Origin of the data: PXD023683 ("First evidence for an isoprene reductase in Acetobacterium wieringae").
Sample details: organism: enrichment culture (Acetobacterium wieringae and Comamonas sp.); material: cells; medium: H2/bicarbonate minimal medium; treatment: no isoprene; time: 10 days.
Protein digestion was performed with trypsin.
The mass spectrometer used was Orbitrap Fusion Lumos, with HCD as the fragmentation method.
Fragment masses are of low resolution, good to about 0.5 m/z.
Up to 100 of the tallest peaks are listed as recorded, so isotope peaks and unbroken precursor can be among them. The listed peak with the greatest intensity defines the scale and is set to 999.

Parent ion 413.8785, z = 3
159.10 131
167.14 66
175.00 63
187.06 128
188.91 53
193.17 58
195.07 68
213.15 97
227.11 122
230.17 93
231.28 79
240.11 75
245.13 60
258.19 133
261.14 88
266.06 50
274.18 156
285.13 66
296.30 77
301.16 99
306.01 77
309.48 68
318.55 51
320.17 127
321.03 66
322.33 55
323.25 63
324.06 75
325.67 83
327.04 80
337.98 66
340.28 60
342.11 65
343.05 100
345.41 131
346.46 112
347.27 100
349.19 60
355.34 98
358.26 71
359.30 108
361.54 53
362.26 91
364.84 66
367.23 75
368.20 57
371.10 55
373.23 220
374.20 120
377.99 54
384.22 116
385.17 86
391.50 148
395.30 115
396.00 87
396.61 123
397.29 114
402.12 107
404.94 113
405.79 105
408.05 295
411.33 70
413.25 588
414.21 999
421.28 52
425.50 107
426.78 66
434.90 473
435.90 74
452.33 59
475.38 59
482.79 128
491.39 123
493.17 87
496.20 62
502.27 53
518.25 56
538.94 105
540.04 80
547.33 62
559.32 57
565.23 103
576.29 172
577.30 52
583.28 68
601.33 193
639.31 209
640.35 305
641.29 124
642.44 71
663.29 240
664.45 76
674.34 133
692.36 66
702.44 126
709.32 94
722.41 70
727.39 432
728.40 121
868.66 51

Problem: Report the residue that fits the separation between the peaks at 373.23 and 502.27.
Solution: The residue matching the gap of 129.04 is glutamate (E), residue mass 129.04.

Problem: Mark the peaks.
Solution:
373.23: y3+ +PEK
502.27: y4+ +E
639.31: y5+ +H
320.17: y5++
384.22: y6++ +K
434.90: y7++ +T
491.39: y8++ +I
601.33: b5+
301.16: b5++
408.05: p-H2O+++

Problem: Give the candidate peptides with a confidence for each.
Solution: EEITKHEPEK
How sure: 99%
Lower-ranked matches: none

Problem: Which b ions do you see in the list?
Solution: b5.

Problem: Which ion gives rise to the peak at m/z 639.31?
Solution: m/z 639.31 is y5+: the last 5 residues (HEPEK), charge 1+.

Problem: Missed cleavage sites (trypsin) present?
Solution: Cleavage was missed after K5, for a total of 1.